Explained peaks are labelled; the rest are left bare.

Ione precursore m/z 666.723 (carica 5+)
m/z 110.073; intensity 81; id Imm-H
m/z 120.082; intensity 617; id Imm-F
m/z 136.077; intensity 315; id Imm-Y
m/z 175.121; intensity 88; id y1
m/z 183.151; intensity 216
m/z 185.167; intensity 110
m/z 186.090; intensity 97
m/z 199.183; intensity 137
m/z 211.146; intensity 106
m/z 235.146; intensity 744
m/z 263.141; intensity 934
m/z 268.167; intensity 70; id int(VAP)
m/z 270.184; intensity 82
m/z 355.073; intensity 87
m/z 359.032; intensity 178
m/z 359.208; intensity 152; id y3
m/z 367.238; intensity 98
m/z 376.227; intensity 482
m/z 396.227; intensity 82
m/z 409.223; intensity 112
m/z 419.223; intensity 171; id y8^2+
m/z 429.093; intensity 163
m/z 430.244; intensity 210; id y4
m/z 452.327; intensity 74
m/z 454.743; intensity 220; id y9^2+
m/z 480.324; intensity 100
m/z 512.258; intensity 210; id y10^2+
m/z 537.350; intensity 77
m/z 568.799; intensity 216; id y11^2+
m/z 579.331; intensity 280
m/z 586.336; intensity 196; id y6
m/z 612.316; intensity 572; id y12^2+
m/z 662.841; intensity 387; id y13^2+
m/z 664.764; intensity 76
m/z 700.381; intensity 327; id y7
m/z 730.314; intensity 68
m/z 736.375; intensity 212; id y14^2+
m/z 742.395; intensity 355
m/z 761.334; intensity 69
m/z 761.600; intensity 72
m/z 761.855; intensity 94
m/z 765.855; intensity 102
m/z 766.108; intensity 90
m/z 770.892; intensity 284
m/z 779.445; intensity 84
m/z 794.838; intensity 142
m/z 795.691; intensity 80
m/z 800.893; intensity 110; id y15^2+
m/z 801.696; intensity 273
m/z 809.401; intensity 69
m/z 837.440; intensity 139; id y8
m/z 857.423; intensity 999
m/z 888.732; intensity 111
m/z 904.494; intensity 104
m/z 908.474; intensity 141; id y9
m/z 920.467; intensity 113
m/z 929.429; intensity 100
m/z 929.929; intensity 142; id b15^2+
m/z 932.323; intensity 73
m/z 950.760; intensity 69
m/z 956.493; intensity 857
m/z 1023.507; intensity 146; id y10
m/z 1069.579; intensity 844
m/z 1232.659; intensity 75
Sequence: EYKEDPKRC[+57.0215]HDGTIEFTSIDAHNGVAPSR - very high
PTMs: carbamidomethylation on C9; Molecular formula: C141H217N43O49S; Monoisotopic mass: 3328.5531 Da; Bond coverage: 13 of 28; Protein match: Serine/threonine-protein kinase VRK1 (VRK1, Q99986); Protein's organism: Homo sapiens; Neutral mass: 3328.579 Da

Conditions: Origin (species): Homo sapiens. Cleaved with trypsin. Fragmented by HCD.